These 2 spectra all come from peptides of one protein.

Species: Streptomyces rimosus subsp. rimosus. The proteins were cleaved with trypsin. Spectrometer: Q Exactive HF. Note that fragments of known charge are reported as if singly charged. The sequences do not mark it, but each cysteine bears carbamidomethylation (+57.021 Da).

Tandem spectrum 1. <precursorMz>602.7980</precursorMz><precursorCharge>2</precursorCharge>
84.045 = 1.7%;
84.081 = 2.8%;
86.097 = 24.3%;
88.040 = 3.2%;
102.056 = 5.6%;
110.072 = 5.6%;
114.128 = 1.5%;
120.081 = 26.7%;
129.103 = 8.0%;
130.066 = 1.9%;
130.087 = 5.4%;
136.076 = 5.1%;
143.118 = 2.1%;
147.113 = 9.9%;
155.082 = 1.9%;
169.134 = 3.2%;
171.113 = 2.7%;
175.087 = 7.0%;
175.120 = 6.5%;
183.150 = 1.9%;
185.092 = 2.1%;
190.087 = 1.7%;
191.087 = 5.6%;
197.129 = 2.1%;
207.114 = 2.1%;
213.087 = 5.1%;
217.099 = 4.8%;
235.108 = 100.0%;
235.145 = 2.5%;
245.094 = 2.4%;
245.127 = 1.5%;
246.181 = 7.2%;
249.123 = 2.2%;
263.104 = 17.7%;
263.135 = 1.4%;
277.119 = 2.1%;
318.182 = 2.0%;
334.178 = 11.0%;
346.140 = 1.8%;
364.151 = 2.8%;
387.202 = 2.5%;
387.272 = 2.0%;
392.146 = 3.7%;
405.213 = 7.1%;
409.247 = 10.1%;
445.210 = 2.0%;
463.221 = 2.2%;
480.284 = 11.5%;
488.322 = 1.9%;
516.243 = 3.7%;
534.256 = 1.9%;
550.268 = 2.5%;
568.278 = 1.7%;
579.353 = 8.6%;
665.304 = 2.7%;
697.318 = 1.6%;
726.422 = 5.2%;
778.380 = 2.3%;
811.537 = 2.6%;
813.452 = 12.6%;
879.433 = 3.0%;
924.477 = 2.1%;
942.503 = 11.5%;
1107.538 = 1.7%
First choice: DFESFVAYVK, 99%
Labelled peaks: 235.108: a2, 120.081: immonium F, 263.104: b2, 813.452: y7, 480.284: y4, 942.503: y8, 334.178: SFV internal, 409.247: y3, 147.113: y1, 579.353: y5, 129.103: y1-18, 246.181: y2, 405.213: SFVA internal, 102.056: immonium E, 130.087: y1-17, 726.422: y6, 136.076: immonium Y, 392.146: b3, 88.040: a1, 364.151: a3, 84.081: immonium K-17, 171.113: VA internal, 245.094: b2-18, 463.221: ESFV internal, 249.123: FE-28 internal, 143.118: VA-28 internal, 277.119: FE internal, 318.182: FVA internal, 84.045: immonium E-18

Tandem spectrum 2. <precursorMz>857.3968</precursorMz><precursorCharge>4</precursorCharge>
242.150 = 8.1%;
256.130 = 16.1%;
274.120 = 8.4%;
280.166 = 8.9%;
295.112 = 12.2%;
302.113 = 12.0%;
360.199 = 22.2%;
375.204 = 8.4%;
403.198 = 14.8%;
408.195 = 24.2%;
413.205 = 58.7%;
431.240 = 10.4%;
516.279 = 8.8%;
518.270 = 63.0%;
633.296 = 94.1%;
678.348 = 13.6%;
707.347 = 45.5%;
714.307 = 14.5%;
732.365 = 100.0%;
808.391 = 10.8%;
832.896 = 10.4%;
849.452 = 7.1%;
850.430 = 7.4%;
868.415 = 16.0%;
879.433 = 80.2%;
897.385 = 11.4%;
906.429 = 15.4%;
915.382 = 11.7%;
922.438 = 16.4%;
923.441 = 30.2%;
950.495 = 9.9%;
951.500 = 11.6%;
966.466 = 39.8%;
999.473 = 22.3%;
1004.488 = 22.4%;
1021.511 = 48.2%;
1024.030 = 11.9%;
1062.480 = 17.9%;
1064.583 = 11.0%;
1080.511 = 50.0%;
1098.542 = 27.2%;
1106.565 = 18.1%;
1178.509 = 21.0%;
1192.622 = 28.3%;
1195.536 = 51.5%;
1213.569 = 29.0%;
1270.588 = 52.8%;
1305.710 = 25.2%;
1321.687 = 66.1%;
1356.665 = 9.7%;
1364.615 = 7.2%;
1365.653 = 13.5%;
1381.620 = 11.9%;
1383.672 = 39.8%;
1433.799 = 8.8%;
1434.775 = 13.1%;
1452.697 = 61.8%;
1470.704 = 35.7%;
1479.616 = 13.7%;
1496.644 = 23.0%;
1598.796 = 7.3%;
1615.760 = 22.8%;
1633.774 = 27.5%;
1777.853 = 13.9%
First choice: SPAFLSQHMVDGISYPTVDWDNSFVDSAGQR, 99%
Labelled peaks: 732.365: y7, 633.296: y6, 879.433: y8, 518.270: y5, 1452.697: b14-18, 413.205: PTVD internal, 1270.588: b12, 1195.536: y11, 1080.511: y10, 1383.672: b13, 966.466: y9, 1470.704: b14, 1213.569: b11, 1633.774: b15, 1098.542: b10, 1496.644: y13, 1615.760: b15-18, 999.473: b9, 360.199: y3, 1178.509: y11-17, 256.130: b3, 403.198: b4, 714.307: PTVDWD internal, 1479.616: y13-17, 1365.653: b13-18, 302.113: DW internal, 1381.620: y12, 808.391: b15-18^2, 431.240: y4, 516.279: b5, 274.120: DW-28 internal, 375.204: a4, 850.430: b8-18

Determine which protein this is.
Endonuclease YhcR (yhcR2, A0ABY3ZAI3).

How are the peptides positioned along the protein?
SPAFLSQHMVDGISYPTVDWDNSFVDSAGQR (142-172), DFESFVAYVK (577-586).

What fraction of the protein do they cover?
Covered residues: 41/650 (6%).